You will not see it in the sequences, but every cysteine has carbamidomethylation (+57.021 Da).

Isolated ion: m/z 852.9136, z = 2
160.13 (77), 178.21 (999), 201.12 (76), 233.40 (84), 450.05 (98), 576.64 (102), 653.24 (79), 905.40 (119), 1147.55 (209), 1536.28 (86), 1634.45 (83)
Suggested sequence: TVEDLK(+114.04)NNESQWK
Match confidence: fairly confident, 90%
Modifications: a diglycine remnant of ubiquitin on K6; Calculated monoisotopic mass: 1703.8115 Da; Precursor mass error: +0.7 ppm; Share of listed intensity explained: 20%; Bonds covered: 3 of 12; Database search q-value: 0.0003; From protein: Ubiquitin conjugation factor E4 B (UBE4B, O95155); Residues: 789-801; Protein's organism: Homo sapiens; Precursor neutral mass: 1703.813 Da
Fragment assignments: 201.12 is b2, 905.40 is y7, 1147.55 is y8

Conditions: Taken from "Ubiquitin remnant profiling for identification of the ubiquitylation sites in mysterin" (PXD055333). Sample: Homo sapiens. The sample: strain: HEK293T; material: cells; genotype: mysterin ATPase mutant (K2426A/K2775A) overexpression; extract: K-ε-GG ubiquitin remnant peptide enrichment. The peptides come from proteins digested with trypsin. Instrument = Orbitrap Fusion Lumos; fragmentation = HCD.